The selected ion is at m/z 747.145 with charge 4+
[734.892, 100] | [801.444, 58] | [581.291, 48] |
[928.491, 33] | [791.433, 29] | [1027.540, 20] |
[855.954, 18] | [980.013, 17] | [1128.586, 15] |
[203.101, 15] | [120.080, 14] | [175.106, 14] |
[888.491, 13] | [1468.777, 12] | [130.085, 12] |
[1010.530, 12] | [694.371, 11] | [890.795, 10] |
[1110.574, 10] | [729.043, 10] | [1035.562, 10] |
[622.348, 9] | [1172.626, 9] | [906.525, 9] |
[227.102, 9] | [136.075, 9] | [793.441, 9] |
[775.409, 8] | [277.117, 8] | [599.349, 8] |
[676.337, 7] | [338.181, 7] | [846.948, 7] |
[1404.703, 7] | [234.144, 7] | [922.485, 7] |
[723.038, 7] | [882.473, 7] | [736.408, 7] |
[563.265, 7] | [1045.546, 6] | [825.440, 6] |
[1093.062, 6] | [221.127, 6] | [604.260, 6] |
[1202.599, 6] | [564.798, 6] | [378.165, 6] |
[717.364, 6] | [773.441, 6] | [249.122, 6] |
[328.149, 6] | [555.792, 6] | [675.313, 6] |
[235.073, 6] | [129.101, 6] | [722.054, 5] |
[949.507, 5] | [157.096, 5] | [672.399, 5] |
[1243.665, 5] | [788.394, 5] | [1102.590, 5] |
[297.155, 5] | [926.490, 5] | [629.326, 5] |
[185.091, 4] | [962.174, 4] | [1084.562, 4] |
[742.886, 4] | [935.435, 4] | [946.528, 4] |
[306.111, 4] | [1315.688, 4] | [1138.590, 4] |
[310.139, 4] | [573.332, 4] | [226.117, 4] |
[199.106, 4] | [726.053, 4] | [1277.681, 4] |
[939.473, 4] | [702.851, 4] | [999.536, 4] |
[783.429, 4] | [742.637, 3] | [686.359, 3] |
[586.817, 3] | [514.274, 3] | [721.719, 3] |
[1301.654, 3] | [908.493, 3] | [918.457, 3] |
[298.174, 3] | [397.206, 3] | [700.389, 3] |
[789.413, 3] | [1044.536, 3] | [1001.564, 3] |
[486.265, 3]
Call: TTITRVEPETFEIPQAHEIVIPSYSK
ID confidence: 99%
Calculated monoisotopic mass: 2984.5495 Da
Backbone bonds with an ion: 22 of 25
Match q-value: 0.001
Taxon: Saccharomyces cerevisiae
Precursor neutral mass: 2984.551 Da
Fragment assignments:
  120.080 imm F
  129.101 y1-H2O+
  130.085 y1-NH3+
  136.075 imm Y
  175.106 a2+
  185.091 b2-H2O+
  199.106 y3++
  203.101 b2+
  221.127 internal-TF-CO
  226.117 internal-PQ
  227.102 internal-EP
  234.144 y2+
  249.122 internal-TF
  277.117 internal-FE
  297.155 internal-PQA
  298.174 b3-H2O+
  310.139 internal-PET-H2O
  328.149 internal-PET
  378.165 internal-ETF
  397.206 y3+
  486.265 internal-TRVE
  514.274 b9++
  555.792 b10-H2O++
  564.798 b10++
  573.332 b5+
  581.291 y5+
  586.817 y10++
  604.260 internal-PETFE
  629.326 b11-H2O++
  672.399 b6+
  676.337 internal-PQAHEI
  686.359 y12++
  694.371 y6+
  702.851 b12++
  729.043 y19+++
  734.892 y13++
  742.637 p-H2O++++
  742.886 p-NH3++++
  783.429 b7-H2O+
  791.433 y14++
  793.441 y7+
  801.444 b7+
  846.948 y15-H2O++
  855.954 y15++
  890.795 y23+++
  906.525 y8+
  928.491 y24+++
  962.174 y25+++
  980.013 y17++
  1027.540 b9+
  1035.562 y9+
  1044.536 y18++
  1093.062 y19++
  1110.574 b10-H2O+
  1128.586 b10+
  1172.626 y10+
  1243.665 y11+
  1404.703 b12+
  1468.777 y13+

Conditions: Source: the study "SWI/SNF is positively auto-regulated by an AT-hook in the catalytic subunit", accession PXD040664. Origin (species): Saccharomyces cerevisiae. Proteins were cut into peptides with trypsin. Run on LTQ Orbitrap Elite, fragmented with HCD.